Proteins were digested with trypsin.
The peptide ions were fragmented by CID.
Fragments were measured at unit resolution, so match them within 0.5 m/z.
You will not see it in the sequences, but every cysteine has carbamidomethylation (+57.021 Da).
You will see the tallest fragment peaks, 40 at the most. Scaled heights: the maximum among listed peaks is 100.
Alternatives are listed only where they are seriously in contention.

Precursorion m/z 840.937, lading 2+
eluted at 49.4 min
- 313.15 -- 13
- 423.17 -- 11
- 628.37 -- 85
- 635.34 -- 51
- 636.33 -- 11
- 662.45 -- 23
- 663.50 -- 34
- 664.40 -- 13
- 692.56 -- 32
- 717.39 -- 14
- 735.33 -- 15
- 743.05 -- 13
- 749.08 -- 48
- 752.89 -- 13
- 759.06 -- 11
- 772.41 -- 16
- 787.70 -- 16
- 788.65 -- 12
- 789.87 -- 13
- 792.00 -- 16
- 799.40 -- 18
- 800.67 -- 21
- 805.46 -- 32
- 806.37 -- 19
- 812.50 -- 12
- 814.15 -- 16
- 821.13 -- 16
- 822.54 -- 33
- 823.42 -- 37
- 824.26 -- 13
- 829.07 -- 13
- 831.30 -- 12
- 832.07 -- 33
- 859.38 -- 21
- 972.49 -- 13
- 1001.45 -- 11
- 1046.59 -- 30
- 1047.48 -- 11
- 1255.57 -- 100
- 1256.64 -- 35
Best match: IAIGAPGELSHPDTFR [near certain, 99%]
Theoretical neutral mass: 1679.8631 Da
Matched intensity: 55%
Backbone bonds with an ion: 8 of 15
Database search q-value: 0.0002
Neutral mass: 1679.859 Da
Assignments: y3 = 423.17, y11²⁺ = 628.37, y5 = 635.34, y5+i = 636.33, y13²⁺ = 692.56, y14²⁺ = 749.08, y6 = 772.41, b9 = 822.54, p-H2O²⁺ = 832.07, y7 = 859.38, y8 = 972.49, b11 = 1046.59, b11+i = 1047.48, y11 = 1255.57, y11+i = 1256.64